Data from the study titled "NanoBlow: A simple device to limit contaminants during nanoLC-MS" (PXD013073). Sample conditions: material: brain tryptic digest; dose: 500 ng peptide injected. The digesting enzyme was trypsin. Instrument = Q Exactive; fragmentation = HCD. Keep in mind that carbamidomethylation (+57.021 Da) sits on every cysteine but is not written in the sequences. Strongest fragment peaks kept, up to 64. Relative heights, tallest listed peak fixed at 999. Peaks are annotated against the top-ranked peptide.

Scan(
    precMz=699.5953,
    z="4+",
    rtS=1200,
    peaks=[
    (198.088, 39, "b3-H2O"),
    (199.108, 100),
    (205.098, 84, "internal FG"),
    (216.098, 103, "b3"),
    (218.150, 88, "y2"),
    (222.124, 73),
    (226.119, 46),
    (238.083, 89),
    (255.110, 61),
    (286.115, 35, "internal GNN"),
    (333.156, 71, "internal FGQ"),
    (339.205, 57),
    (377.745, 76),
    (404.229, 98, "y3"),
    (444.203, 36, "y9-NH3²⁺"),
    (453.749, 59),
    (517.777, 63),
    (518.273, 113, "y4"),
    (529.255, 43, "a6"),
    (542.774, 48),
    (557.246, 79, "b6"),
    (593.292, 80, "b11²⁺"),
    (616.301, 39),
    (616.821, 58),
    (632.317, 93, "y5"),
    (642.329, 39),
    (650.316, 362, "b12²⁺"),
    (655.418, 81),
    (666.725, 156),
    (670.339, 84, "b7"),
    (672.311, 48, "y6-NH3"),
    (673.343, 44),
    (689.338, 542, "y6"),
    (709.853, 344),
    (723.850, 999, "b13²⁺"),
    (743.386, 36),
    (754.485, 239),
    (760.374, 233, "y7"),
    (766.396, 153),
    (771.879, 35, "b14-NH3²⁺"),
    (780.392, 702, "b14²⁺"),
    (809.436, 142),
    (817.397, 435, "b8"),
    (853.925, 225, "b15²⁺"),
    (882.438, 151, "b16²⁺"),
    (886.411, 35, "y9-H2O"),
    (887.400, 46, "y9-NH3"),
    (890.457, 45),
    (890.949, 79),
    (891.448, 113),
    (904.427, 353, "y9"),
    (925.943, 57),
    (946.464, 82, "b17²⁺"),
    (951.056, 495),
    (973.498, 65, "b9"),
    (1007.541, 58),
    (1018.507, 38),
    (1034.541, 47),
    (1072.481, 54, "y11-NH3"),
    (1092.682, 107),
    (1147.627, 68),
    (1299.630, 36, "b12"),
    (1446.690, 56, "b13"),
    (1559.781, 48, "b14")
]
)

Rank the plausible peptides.
1. SGAFGHLFRPDNFIFGQSGAGNNWAK (confident)

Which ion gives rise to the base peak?
m/z 723.850 represents b13²⁺, namely the first 13 residues (SGAFGHLFRPDNF), charge 2+.